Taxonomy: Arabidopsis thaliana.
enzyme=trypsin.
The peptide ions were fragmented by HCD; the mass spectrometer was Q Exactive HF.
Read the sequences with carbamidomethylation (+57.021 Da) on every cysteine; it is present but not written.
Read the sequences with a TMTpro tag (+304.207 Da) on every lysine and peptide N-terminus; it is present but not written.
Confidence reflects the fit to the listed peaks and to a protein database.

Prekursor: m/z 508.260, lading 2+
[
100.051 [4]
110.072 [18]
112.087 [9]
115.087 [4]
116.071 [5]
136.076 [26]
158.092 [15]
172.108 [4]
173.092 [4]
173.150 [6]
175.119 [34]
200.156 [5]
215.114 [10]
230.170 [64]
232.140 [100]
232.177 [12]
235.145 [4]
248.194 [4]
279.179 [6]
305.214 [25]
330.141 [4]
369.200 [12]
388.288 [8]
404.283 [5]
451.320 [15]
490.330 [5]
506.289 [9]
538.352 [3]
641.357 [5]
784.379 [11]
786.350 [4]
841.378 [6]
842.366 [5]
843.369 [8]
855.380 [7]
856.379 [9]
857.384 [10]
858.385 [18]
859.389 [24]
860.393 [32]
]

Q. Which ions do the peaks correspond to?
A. 112.087 = R-NH3 immonium, 136.076 = Y immonium, 158.092 = y1-NH3, 175.119 = y1, 215.114 = y2-NH3, 232.140 = y2, 305.214 = cleaved tag, 330.141 = y3-NH3, 506.289 = b3, 784.379 = b5

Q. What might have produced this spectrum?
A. SGGYDGR
Confidence: 95%

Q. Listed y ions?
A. y1 and y2.

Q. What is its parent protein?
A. Uncharacterized protein At5g44000 (At5g44000, Q67XY1), residues 182 to 188 (not unique: other genes encoding it, 4).

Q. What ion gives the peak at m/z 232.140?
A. Assignment for m/z 232.140: y2, i.e. the last 2 residues (GR), charge 1+.